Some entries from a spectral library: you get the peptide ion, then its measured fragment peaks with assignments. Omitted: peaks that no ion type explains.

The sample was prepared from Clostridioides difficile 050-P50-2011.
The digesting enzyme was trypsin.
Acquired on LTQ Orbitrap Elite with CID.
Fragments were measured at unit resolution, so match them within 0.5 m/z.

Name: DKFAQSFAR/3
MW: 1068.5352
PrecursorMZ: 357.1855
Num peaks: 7
246.2 26 y2+
295.7 100 b5++ or y5-H2O++
339.3 97 b6++
393.3 32 y3+
413.9 15 y7++
480.3 71 y4+
481.4 10 y4+ isotope
Match probability: 99%

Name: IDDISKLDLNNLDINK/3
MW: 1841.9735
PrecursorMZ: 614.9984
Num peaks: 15
229.1 5 b2+
344.2 6 b3+
489.3 12 y4+
529.6 9 y9++
544.4 5 b5+
602.5 9 y5+
650.6 5 y11++
694.1 43 y12++
716.4 4 y6+
750.5 11 y13++
785.5 5 b7+
808.2 100 y14++
830.4 7 y7+
856.9 10 y15-NH3++ or y15-H2O++
865.7 45 y15++
Match probability: 99%

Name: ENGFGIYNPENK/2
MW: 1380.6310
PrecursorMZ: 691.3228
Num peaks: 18
430.2 7 b4-H2O+
470.3 7 y4-NH3+
487.2 63 y4+ or b5-H2O+
583.3 7 y5-H2O+
600.3 24 b6-H2O+
601.3 57 y5+
602.3 17 y5+ isotope
618.3 13 b6+
682.2 33 precursor-H2O++
763.4 16 b7-H2O+
764.3 100 y6+
765.3 30 y6+ isotope
877.5 22 y7+
895.5 9 b8+
916.4 6 y8-H2O+
934.5 38 y8+
935.6 19 y8+ isotope
1138.5 8 y10+
Match probability: 99%

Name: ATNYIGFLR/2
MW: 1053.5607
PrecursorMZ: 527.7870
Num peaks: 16
288.3 10 y2+
435.3 20 y3+
441.9 28 y7++
450.2 24 b4+
492.4 100 y4+
493.4 19 y4+ isotope
518.6 100 precursor-H2O++
546.3 10 b5-NH3+
563.3 32 b5+
564.3 12 b5+ isotope
605.4 69 y5+
606.5 15 y5+ isotope
749.4 9 b7-H2O+
768.6 29 y6+
882.6 36 y7+
883.7 12 y7+ isotope
Match probability: 99%